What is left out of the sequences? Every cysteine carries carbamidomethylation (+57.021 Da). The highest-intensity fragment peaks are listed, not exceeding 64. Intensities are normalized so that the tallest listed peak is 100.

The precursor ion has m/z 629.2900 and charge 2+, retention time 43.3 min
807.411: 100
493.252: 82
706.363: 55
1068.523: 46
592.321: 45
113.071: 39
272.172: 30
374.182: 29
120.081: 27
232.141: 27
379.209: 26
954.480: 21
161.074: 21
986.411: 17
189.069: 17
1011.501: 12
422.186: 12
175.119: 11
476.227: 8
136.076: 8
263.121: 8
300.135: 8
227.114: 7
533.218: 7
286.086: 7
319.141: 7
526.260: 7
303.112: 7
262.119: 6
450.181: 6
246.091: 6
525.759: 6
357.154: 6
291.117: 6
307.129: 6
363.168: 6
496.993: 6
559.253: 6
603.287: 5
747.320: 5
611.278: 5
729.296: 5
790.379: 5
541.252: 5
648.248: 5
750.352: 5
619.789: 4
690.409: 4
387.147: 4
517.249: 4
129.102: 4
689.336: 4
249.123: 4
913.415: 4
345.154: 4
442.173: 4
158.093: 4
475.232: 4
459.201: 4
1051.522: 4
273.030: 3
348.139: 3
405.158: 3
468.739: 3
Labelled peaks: {"807.411": "y7", "493.252": "y4", "706.363": "y6", "1068.523": "y10", "592.321": "y5", "120.081": "F immonium", "232.141": "y2", "379.209": "y3", "954.480": "y8", "1011.501": "y9", "175.119": "y1", "476.227": "y4-17", "286.086": "b3-18", "319.141": "int. NFG", "526.260": "y10-18^2+ isotope", "262.119": "int. NF", "525.759": "y10-18^2+", "363.168": "int. FTN", "747.320": "b7-18", "790.379": "y7-17", "648.248": "b6-18", "689.336": "y6-17", "249.123": "int. FT", "345.154": "int. FTN-18", "158.093": "y1-17", "475.232": "int. NVNF", "468.739": "y8-18^2+"}
First choice: (ac)-M(ox)GGFTNVNFGR, 0.99
Modified residues: acetylation on the N-terminus and oxidation on M1; Theoretical neutral mass: 1256.5608 Da; Precursor mass error: +3.7 ppm; Matched intensity: 62%; Observed mass: 1256.565 Da; Residues whose order the peaks leave open: none

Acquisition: Organism of origin: Homo sapiens. Frag. method: HCD.